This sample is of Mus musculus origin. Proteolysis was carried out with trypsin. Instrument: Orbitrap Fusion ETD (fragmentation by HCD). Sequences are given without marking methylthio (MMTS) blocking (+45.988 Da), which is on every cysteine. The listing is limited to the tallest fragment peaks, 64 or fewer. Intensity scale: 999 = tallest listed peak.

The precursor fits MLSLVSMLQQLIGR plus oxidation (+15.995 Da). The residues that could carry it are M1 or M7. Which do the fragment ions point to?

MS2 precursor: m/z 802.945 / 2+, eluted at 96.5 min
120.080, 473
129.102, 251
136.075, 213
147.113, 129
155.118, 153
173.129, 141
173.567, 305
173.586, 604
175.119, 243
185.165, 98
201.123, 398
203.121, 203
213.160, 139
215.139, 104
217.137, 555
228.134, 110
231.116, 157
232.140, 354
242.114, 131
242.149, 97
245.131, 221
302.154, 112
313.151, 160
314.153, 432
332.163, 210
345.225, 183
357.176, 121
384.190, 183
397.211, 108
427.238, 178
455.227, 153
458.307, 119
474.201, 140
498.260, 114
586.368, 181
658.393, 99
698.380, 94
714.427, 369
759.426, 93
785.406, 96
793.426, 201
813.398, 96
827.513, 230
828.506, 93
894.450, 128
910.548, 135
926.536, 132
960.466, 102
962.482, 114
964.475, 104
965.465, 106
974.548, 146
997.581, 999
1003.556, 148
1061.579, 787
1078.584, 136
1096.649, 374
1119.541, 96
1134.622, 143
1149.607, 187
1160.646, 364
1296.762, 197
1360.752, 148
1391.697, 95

Placement on M7 fits b_2+ at 245.131, y_9+ at 1061.579 and y_10+ at 1160.646; placement on M1 does not. The site is M7: MLSLVSM[Oxidation]LQQLIGR.

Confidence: 99%
Peak identities: y_1+ at 175.119 | a_2+ at 217.137 | y_2+ at 232.140 | b_2+ at 245.131 | b_3-H2O+ at 314.153 | b_3+ at 332.163 | y_3+ at 345.225 | b_4-H2O+ at 427.238 | y_4+ at 458.307 | y_5+ at 586.368 | y_6+ at 714.427 | y_7+ at 827.513 | y_8-CH4SO+ at 910.548 | y_8+ at 974.548 | y_9-CH4SO+ at 997.581 | y_9+ at 1061.579 | y_10-CH4SO+ at 1096.649 | y_10+ at 1160.646 | y_12-CH4SO+ at 1296.762 | y_12+ at 1360.752